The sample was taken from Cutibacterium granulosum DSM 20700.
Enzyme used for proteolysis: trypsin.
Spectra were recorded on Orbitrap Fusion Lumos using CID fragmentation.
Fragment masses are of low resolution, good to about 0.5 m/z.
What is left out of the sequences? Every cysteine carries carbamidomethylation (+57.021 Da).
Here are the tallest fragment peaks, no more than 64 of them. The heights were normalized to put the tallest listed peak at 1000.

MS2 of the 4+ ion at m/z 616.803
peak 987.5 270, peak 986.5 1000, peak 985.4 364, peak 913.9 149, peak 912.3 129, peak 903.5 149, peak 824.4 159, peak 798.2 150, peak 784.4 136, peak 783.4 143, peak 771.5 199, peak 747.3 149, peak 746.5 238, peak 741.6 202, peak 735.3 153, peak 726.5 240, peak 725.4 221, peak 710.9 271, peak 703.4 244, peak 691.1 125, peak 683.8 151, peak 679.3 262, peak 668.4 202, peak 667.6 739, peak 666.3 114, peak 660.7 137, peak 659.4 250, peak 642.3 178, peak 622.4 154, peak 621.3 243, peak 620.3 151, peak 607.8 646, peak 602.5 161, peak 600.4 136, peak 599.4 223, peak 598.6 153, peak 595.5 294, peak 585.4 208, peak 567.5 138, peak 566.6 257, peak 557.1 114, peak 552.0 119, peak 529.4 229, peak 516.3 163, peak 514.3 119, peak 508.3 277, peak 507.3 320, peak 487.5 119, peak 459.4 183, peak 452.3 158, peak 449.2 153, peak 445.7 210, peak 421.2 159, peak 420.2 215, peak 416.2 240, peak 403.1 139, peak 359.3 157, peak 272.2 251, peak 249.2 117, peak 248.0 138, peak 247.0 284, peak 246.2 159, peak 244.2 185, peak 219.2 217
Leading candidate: KLPIFDGMAASPEPM(ox)HDIHDAR (confidence 0.95)
Chemical formula: C107H166N30O33S2 | Theoretical neutral mass: 2463.1675 Da | Explained intensity: 21% | Cleavages seen: 9 of 21 | From protein: Aconitate hydratase (acnA, U1GJL3) | Species: Cutibacterium granulosum | Observed mass: 2463.183 Da
Peaks accounted for: 246.2 -> y2, 726.5 -> y6, 667.6 -> y11++, 710.9 -> y12++, 746.5 -> y13++, 452.3 -> b4, 599.4 -> b5, 771.5 -> b7, 487.5 -> b9++, 566.6 -> b11++, 679.3 -> b13++